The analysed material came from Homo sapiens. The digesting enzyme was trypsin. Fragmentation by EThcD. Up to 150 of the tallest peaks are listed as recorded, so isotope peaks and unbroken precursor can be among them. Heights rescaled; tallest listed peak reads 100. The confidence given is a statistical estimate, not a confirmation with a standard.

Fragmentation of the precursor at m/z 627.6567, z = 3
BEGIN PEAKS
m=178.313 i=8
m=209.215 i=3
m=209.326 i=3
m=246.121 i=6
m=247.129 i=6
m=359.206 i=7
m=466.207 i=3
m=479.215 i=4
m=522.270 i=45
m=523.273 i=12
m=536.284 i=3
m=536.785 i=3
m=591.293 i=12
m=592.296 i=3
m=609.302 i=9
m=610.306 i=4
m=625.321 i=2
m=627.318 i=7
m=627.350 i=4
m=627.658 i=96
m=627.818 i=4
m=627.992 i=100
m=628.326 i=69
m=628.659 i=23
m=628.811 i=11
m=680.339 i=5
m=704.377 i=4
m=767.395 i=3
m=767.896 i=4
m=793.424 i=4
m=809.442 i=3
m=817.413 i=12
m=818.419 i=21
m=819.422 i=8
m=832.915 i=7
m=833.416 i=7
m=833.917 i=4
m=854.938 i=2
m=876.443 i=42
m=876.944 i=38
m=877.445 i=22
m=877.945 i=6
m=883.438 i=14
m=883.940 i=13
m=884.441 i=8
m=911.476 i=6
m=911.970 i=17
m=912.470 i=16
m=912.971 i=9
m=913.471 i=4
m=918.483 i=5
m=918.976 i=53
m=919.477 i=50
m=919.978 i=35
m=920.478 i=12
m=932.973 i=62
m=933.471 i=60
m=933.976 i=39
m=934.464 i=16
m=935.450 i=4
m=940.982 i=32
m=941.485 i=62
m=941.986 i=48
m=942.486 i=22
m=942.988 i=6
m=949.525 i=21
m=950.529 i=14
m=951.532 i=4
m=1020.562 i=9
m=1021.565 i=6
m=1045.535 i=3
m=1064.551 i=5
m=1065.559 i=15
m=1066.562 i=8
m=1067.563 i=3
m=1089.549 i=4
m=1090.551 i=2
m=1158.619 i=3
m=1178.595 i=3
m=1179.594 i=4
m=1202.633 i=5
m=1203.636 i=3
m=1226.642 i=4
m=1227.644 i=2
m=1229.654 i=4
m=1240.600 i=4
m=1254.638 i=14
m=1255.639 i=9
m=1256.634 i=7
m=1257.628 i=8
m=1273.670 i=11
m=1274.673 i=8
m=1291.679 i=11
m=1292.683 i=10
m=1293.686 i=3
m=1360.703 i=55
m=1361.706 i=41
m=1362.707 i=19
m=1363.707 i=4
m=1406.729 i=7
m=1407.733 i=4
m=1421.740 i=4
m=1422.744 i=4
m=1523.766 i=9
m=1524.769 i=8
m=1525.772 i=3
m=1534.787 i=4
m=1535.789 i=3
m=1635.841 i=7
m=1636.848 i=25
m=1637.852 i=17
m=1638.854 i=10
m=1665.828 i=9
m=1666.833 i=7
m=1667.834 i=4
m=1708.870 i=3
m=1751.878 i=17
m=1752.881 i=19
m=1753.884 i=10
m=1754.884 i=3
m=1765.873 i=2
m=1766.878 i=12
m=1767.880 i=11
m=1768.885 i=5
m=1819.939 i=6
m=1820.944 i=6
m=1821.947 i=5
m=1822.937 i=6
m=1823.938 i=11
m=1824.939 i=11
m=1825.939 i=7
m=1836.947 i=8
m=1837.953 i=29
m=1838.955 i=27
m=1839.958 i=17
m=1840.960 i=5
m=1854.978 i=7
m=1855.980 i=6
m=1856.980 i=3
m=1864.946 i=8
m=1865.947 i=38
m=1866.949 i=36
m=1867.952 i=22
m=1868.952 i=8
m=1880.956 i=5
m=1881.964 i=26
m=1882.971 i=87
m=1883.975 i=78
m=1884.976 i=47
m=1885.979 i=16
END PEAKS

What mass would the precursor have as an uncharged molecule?
Multiplying (m/z − 1.00728) by 3 gives a neutral mass of 1879.948 Da.

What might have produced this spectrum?
VTMQNLNDRLASYLDK (99%)

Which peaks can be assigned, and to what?
z2 = 246.121 | z2+H = 247.129 | z3 = 359.206 | int. SYLD = 479.215 | z4 = 522.270 | z4 13C = 523.273 | c5 = 591.293 | c5 13C = 592.296 | z5 = 609.302 | z5+H = 610.306 | y5 = 625.321 | precursor^3 = 627.658 | precursor^3 13C = 627.992 | precursor^3 13C2 = 628.326 | precursor^3 13C3 = 628.659 | z6 = 680.339 | c6 = 704.377 | z13^2 = 767.395 | z13^2 13C = 767.896 | z7 = 793.424 | y7 = 809.442 | c7-H = 817.413 | c7 = 818.419 | c7 13C = 819.422 | z14^2 = 832.915 | z14^2 13C = 833.416 | z14^2 13C2 = 833.917 | c15^2 = 876.443 | c15^2 13C = 876.944 | c15^2 13C2 = 877.445 | c15^2 13C3 = 877.945 | z15^2 = 883.438 | z15^2 13C = 883.940 | z15^2 13C2 = 884.441 | precursor^2 = 940.982 | precursor^2 13C = 941.485 | precursor^2 13C2 = 941.986 | precursor^2 13C3 = 942.486 | z8 = 949.525 | z8+H = 950.529 | z8+H 13C = 951.532 | z9 = 1064.551 | z9+H = 1065.559 | z9+H 13C = 1066.562 | z9+H 13C2 = 1067.563 | c9 = 1089.549 | c9 13C = 1090.551 | z10 = 1178.595 | z10 13C = 1179.594 | c10 = 1202.633 | c10 13C = 1203.636 | c11 = 1273.670 | c11 13C = 1274.673 | z11 = 1291.679 | z11+H = 1292.683 | z11+H 13C = 1293.686 | c12 = 1360.703 | c12 13C = 1361.706 | c12 13C2 = 1362.707 | c12 13C3 = 1363.707 | z12+H = 1406.729 | z12+H 13C = 1407.733 | y12 = 1421.740 | y12 13C = 1422.744 | c13 = 1523.766 | c13 13C = 1524.769 | c13 13C2 = 1525.772 | z13+H = 1534.787 | z13+H 13C = 1535.789 | c14-H = 1635.841 | c14 = 1636.848 | c14 13C = 1637.852 | c14 13C2 = 1638.854 | z14+H = 1665.828 | z14+H 13C = 1666.833 | z14+H 13C2 = 1667.834 | c15 = 1751.878 | c15 13C = 1752.881 | c15 13C2 = 1753.884 | c15 13C3 = 1754.884 | z15 = 1765.873 | z15+H = 1766.878 | z15+H 13C = 1767.880 | z15+H 13C2 = 1768.885 | precursor = 1880.956

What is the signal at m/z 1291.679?
m/z 1291.679 represents z11, namely the last 11 residues (LNDRLASYLDK), charge 1+.

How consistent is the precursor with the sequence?
Theoretical m/z = 627.6560, thus error = +1.1 ppm.